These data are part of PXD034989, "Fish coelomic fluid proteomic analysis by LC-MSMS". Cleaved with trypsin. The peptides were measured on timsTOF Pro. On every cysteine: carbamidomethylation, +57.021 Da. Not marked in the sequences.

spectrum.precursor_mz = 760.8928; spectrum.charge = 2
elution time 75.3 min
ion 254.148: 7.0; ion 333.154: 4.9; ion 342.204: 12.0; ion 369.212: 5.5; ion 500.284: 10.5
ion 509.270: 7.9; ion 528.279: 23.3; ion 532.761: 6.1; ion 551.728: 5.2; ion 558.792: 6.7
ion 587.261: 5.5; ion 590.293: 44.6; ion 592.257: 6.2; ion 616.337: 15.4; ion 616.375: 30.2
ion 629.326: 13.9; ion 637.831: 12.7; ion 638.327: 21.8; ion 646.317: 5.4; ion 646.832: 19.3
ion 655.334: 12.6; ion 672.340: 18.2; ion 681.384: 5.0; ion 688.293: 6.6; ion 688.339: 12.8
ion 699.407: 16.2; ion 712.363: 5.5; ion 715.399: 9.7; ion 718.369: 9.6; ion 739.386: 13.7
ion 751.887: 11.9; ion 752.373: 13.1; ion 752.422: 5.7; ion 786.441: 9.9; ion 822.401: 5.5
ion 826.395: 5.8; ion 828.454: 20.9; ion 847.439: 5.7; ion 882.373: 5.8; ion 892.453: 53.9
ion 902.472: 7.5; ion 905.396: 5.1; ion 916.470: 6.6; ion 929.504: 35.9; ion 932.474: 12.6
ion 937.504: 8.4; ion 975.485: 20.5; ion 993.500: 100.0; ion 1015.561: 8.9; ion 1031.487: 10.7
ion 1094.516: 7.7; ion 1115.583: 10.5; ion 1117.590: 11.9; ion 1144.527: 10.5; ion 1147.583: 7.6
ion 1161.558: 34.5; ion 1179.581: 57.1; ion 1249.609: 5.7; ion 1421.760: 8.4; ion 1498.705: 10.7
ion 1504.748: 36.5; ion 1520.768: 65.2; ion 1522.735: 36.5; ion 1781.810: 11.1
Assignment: LDIWTEM(ox)NTLLR
Reliability: high
Mods: oxidation on M7
Elemental formula: C67H109N17O21S
Intensity explained: 61%
Bond coverage: 5 of 11
Measured neutral mass: 1519.771 Da
Stretches of unproven order: L1-D2, E6-M7, N8-R12
Peak assignments: y5 (616.375), y7 (892.453), y8 (993.500), y9 (1179.581), y9++ (590.293), y10++ (646.832), b3 (342.204), b4 (528.279), b5 (629.326), b7 (905.396), y6-CH4SO (699.407), y7-CH4SO (828.454), y8-CH4SO (929.504), y8-H2O (975.485), y9-CH4SO (1115.583), y9-H2O (1161.558), y10-H2O++ (637.831), y10-NH3++ (638.327), a4 (500.284), parent-H2O++ (751.887), parent-NH3++ (752.373), parent (1520.768)